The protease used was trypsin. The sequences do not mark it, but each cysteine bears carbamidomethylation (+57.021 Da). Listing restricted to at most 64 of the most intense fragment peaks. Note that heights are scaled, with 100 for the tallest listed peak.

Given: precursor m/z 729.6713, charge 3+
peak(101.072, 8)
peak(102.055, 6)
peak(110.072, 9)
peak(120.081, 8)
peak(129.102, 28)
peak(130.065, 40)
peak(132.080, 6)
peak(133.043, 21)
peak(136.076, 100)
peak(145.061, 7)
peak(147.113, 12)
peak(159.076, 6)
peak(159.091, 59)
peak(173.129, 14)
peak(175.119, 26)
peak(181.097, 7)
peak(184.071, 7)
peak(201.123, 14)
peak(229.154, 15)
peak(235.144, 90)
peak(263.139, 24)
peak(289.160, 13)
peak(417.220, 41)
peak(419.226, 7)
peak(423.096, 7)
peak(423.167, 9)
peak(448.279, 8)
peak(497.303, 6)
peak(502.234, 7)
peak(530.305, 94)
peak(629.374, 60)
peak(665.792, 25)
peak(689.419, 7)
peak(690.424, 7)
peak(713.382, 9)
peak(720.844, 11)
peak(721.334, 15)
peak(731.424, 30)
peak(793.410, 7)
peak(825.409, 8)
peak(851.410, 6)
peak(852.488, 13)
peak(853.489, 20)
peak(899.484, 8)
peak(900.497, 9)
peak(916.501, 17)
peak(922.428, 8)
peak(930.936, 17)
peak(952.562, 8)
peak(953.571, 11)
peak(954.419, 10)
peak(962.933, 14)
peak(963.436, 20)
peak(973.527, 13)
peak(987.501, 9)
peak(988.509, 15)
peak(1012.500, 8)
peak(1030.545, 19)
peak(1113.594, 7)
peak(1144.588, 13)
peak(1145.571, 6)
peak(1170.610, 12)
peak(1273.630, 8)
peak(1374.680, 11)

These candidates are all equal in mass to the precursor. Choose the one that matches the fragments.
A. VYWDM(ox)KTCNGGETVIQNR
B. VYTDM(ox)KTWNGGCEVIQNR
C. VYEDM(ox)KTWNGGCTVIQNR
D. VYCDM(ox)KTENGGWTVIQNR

Option D.

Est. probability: 0.99
Ion assignments: 136.076 = Y immonium, 530.305 = y_4+, 235.144 = a_2+, 629.374 = y_5+, 159.091 = W immonium, 417.220 = y_3+, 175.119 = y_1+, 263.139 = b_2+, 133.043 = C(cam) immonium, 963.436 = y_16++ M+1, 1030.545 = y_9+, 916.501 = y_7+, 930.936 = y_16-CH4SO++, 173.129 = internal-TV-CO, 962.933 = y_16++, 201.123 = internal-TV, 289.160 = y_2+, 1144.588 = y_10+, 973.527 = y_8+, 1374.680 = y_12+, 954.419 = y_16-NH3++, 423.167 = b_3+, 825.409 = y_14++, 1273.630 = y_11+, 101.072 = Q immonium, 793.410 = y_14-CH4SO++, 102.055 = E immonium